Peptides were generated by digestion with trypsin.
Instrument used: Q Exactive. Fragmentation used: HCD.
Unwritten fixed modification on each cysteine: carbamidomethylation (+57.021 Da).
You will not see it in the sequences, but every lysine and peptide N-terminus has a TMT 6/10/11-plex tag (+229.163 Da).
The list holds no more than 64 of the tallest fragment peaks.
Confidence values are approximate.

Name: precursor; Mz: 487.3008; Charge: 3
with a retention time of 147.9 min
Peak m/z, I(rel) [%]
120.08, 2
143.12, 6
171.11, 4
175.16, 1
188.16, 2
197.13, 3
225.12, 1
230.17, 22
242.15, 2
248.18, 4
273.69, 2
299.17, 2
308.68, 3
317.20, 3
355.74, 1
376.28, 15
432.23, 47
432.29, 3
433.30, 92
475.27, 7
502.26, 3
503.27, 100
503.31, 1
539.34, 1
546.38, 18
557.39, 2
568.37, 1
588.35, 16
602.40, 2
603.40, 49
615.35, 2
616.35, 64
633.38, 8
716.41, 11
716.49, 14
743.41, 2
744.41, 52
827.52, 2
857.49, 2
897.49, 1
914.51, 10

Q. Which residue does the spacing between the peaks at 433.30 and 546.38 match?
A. The gap amounts to 113.08; the matching residue is leucine or isoleucine (L/I) at residue mass 113.08.

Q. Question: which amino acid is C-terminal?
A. K = lysine.

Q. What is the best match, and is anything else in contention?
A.
#1 SDALQLGLGK: 0.99

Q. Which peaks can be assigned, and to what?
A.
  143.12 int(LG-CO)
  171.11 int(LG)
  230.17 cleaved tag
  242.15 int(LQ)
  273.69 y3(2+)
  299.17 int(QLG)
  317.20 b1
  376.28 y1
  432.23 b2
  433.30 y2
  475.27 a3
  503.27 b3
  546.38 y3
  588.35 a4
  603.40 y4
  616.35 b4
  716.41 a5
  716.49 y5
  744.41 b5
  827.52 y6-NH3
  857.49 b6
  897.49 b7-NH3
  914.51 b7

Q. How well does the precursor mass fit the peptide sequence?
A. Error -0.4 ppm vs. calculated m/z 487.3010.